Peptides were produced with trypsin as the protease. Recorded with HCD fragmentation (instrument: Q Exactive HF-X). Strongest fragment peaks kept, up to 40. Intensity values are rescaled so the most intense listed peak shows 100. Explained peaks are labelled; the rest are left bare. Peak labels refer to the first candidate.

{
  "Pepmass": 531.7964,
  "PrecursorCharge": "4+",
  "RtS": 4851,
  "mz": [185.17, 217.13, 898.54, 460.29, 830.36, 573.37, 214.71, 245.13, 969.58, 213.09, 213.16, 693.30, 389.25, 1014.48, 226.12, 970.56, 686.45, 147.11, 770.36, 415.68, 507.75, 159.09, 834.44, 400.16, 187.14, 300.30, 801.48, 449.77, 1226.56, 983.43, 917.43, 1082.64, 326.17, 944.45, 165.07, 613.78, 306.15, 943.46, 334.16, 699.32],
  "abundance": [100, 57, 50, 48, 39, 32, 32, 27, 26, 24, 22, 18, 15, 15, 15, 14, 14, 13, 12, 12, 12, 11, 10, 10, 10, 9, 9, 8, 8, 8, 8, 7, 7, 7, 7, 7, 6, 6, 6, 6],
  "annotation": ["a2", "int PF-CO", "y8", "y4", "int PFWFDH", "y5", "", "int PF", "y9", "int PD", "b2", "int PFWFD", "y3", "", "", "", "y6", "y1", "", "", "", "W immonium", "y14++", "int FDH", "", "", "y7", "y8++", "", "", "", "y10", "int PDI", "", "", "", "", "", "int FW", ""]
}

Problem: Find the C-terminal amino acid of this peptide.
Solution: That is lysine (K).

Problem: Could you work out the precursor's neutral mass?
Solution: Using (m/z − 1.00728) × 4, the mass is 2123.156 Da.

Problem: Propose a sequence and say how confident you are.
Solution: VLPFWFDHIAPDILANKK
Assignment confidence: 99%

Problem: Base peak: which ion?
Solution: mz=185.17; ion=a2; description=the first 2 residues (VL), charge 1+, minus CO